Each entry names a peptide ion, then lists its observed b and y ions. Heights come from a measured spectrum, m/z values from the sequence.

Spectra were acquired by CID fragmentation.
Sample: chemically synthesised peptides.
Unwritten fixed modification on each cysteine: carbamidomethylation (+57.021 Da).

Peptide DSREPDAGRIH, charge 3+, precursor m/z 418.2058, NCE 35
Peak: 156.077 / 10 "y1"
Peak: 213.135 / 5 "y3²⁺"
Peak: 241.645 / 5 "y4²⁺"
Peak: 244.609 / 1 "b4²⁺"
Peak: 269.161 / 3 "y2"
Peak: 277.164 / 100 "y5²⁺"
Peak: 293.135 / 4 "b5²⁺"
Peak: 350.648 / 10 "b6²⁺"
Peak: 359.167 / 4 "b3"
Peak: 383.204 / 23 "y7²⁺"
Peak: 386.167 / 9 "b7²⁺"
Peak: 425.262 / 3 "y3"
Peak: 482.283 / 28 "y4"
Peak: 488.210 / 24 "b4"
Peak: 492.728 / 19 "b9²⁺"
Peak: 525.776 / 11 "y9²⁺"
Peak: 549.270 / 27 "b10²⁺"
Peak: 553.320 / 24 "y5"
Peak: 569.292 / 6 "y10²⁺"
Peak: 585.263 / 10 "b5"
Peak: 668.347 / 4 "y6"
Peak: 700.290 / 44 "b6"

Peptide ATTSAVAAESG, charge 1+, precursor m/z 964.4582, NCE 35
Peak: 363.151 / 1 "y4"
Peak: 432.209 / 3 "b5"
Peak: 531.277 / 12 "b6"
Peak: 533.257 / 5 "y6"
Peak: 602.314 / 20 "b7"
Peak: 604.294 / 7 "y7"
Peak: 673.352 / 32 "b8"
Peak: 691.326 / 4 "y8"
Peak: 792.373 / 1 "y9"
Peak: 802.394 / 98 "b9"
Peak: 889.426 / 100 "b10"

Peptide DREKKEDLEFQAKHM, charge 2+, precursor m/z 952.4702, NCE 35
Peak: 287.117 / 16 "y2"
Peak: 401.178 / 2 "b3"
Peak: 415.212 / 4 "y3"
Peak: 486.249 / 6 "y4"
Peak: 529.273 / 6 "b4"
Peak: 614.308 / 2 "y5"
Peak: 657.368 / 12 "b5"
Peak: 688.337 / 4 "y11²⁺"
Peak: 709.849 / 8 "b11²⁺"
Peak: 745.368 / 20 "b12²⁺"
Peak: 752.385 / 8 "y12²⁺"
Peak: 761.376 / 18 "y6"
Peak: 786.410 / 22 "b6"
Peak: 809.415 / 37 "b13²⁺"
Peak: 816.906 / 4 "y13²⁺"
Peak: 877.945 / 24 "b14²⁺"
Peak: 890.419 / 8 "y7"
Peak: 894.957 / 100 "y14²⁺"
Peak: 901.437 / 67 "b7"
Peak: 1003.503 / 43 "y8"
Peak: 1014.521 / 10 "b8"
Peak: 1118.530 / 14 "y9"
Peak: 1143.564 / 29 "b9"
Peak: 1247.573 / 6 "y10"
Peak: 1290.632 / 12 "b10"
Peak: 1375.667 / 6 "y11"
Peak: 1418.691 / 16 "b11"
Peak: 1489.728 / 16 "b12"
Peak: 1503.762 / 8 "y12"
Peak: 1617.823 / 61 "b13"